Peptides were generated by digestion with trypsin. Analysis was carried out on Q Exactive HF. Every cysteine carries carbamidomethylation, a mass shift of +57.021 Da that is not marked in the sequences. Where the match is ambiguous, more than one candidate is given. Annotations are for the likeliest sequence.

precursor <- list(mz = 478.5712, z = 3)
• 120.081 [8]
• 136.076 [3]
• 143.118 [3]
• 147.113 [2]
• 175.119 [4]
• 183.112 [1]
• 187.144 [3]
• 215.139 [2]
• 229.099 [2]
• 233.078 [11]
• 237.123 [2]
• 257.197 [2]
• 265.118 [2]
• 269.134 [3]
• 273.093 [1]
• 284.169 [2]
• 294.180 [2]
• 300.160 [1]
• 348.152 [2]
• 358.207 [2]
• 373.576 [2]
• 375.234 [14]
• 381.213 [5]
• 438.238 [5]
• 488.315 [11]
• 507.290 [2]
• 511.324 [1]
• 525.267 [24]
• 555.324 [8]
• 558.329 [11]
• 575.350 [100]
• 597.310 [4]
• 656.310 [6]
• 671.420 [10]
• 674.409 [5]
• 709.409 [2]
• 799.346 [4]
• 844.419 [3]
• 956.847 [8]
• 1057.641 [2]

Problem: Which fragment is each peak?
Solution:
147.113: y1
294.180: y2
381.213: y3
438.238: y4
525.267: y5
656.310: y6
215.139: b2
187.144: a2
120.081: immonium F
136.076: immonium Y

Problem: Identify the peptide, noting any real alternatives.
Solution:
#1 LTYTLDAMSGSFK (prob. 99%)

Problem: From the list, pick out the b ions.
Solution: b2.

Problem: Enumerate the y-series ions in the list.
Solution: y1, y2, y3, y4, y5 and y6.

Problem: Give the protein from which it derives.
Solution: Oxygen-evolving enhancer protein 1, chloroplastic (PSBO, P12853), residues 128 to 140; the same sequence is also encoded elsewhere (other genes: 1).

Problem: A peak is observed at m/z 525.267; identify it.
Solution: m/z 525.267 is y5: the last 5 residues (SGSFK), charge 1+.